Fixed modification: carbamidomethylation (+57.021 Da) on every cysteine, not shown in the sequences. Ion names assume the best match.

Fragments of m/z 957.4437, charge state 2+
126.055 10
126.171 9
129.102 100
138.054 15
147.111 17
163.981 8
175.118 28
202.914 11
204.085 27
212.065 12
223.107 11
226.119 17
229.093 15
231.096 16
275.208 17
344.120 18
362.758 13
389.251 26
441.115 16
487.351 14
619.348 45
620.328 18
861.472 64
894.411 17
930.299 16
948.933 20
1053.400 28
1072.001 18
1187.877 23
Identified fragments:
y1: 147.111
y2: 275.208
y3: 389.251
y5: 619.348
y7: 861.472
b2: 229.093
b3: 344.120
y1-H2O: 129.102
b2-NH3: 212.065
precursor-NH3²⁺: 948.933
Top hit: NNDNTEEHVLETENKK
How sure: 90%
Chemical formula: C77H124N24O33 | Theoretical neutral mass: 1912.8763 Da | Explained intensity: 51% | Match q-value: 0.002 | Protein: B-cell receptor-associated protein (Bcap29, Q5XIU4) | Location: 164-179 | Protein's organism: Rattus norvegicus | Precursor neutral mass: 1912.873 Da | Stretches of unproven order: N4-V9, L10-E11, T12-E13

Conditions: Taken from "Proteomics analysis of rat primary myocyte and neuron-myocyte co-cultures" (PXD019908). Sample source (organism): Rattus norvegicus. Digestion was done with trypsin. Data were collected on Q Exactive.